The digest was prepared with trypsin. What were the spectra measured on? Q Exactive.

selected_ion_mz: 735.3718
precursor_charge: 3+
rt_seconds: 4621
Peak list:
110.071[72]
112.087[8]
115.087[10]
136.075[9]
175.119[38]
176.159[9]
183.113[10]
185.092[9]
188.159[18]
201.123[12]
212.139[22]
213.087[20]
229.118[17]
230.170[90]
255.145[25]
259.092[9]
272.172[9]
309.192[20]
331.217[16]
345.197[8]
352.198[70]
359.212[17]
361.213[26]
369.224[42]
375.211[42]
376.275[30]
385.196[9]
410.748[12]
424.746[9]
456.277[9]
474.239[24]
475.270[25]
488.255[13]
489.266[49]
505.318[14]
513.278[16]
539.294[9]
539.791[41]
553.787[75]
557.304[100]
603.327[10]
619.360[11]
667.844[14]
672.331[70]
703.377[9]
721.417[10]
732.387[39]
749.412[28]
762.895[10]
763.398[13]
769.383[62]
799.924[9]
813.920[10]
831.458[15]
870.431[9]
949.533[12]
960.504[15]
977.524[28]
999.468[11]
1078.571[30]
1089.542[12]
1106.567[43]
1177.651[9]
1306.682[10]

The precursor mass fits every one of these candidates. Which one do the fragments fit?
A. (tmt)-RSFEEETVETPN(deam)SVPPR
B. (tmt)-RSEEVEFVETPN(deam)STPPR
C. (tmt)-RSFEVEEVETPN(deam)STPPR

Choice C ((tmt)-RSFEVEEVETPN(deam)STPPR). Match counts for b and y ions: 5 for A, 13 for B and 18 for C.

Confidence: near certain, 99%
Fragment ions:
y5: 557.304
whole tag: 230.170
b7^2+: 553.787
y3-17: 352.198
y6: 672.331
y7: 769.383
b6^2+: 489.266
b7: 1106.567
b4^2+: 375.211
y3: 369.224
b4-17: 732.387
y1: 175.119
a7: 1078.571
b6: 977.524
b4: 749.412
y2-17: 255.145
internal PN(deam): 213.087
internal EV: 229.118
b5-17: 831.458
b6-17: 960.504
b9^2+: 667.844
internal EV-28: 201.123
b7-17: 1089.542
a6: 949.533
y9: 999.468
b8^2+: 603.327
a4: 721.417
y2: 272.172
y5-18: 539.294
internal PN(deam)-28: 185.092
y8: 870.431
b5^2+: 424.746
b2-17: 456.277
internal EE: 259.092
y7^2+: 385.196
immonium R-17: 112.087